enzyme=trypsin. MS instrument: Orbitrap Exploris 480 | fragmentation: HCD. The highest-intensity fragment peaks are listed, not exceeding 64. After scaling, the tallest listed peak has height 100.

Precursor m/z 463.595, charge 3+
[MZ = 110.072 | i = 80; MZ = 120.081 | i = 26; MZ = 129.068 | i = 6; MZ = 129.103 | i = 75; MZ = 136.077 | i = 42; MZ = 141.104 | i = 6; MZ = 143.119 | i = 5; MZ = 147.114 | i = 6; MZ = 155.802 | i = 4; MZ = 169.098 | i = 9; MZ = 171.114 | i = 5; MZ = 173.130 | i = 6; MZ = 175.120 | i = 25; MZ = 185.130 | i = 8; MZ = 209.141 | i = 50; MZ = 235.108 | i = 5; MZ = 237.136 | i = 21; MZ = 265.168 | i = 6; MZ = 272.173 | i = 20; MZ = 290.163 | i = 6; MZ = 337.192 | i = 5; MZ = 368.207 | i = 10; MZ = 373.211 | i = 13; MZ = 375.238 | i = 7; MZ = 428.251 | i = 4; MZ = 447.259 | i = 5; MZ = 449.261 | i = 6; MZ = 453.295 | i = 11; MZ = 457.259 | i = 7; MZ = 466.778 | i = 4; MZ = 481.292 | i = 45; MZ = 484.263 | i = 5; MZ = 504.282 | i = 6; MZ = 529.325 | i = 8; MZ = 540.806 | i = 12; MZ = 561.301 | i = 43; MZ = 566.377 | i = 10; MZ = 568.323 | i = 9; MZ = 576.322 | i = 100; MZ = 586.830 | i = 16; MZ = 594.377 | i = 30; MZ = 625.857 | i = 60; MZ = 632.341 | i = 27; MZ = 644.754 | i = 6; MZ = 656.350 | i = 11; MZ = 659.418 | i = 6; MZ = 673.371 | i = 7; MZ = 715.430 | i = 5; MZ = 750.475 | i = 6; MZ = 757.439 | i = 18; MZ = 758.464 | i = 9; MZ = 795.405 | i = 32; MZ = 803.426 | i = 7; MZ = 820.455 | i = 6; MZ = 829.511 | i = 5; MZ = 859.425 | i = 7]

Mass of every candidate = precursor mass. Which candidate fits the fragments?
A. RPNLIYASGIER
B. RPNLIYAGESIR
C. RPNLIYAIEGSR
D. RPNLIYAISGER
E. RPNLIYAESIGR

The answer is RPNLIYAGESIR, option B. Series b and y, matched ions: 8 for A, 10 for B, 8 for C, 8 for D and 8 for E.

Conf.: high, 99%
Peak annotations:
175.120  y1
375.238  y3
504.282  y4
561.301  y5
632.341  y6
795.405  y7
368.207  b3
481.292  b4
594.377  b5
757.439  b6
237.136  b2-NH3
453.295  a4
566.377  a5
136.077  immonium Y